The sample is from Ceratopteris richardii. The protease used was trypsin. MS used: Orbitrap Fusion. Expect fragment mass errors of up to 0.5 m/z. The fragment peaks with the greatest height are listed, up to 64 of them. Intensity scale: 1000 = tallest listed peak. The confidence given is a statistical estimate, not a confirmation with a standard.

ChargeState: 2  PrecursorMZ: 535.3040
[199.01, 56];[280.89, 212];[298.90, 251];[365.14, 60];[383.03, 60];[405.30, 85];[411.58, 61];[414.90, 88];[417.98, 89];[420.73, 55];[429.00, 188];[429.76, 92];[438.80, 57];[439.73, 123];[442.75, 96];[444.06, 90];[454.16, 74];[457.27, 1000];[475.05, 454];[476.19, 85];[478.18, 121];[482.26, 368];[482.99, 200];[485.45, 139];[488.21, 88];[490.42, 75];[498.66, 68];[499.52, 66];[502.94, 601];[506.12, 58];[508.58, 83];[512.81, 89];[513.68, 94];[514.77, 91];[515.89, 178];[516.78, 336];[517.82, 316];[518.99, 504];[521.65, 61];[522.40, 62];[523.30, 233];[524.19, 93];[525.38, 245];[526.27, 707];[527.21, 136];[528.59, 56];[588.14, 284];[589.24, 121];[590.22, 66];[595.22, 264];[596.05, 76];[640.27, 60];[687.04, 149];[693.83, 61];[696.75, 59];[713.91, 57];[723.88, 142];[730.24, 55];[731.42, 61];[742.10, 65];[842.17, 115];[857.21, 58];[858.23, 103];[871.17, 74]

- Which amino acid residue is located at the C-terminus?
  Arginine (R)

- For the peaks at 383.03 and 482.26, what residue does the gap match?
  Subtraction gives 99.23, which matches the residue mass of valine (V) (99.07).

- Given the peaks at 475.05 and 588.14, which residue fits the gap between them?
  The residue matching the gap of 113.09 is leucine or isoleucine (L/I), residue mass 113.08.

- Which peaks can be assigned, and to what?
  417.98 -> y4; 475.05 -> y5 +G; 588.14 -> y6 +L; 457.27 -> y9²⁺ +PEV; 383.03 -> b4; 482.26 -> b5 +V; 595.22 -> b6 +L; 365.14 -> b4-H2O; 454.16 -> a5; 526.27 -> precursor-H2O²⁺; 476.19 -> y5 13C; 589.24 -> y6 13C; 596.05 -> b6 13C

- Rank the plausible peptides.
  VGPEVLGTAAR - 0.99

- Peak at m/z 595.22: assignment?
  The ion b6 accounts for m/z 595.22: the first 6 residues (VGPEVL), charge 1+.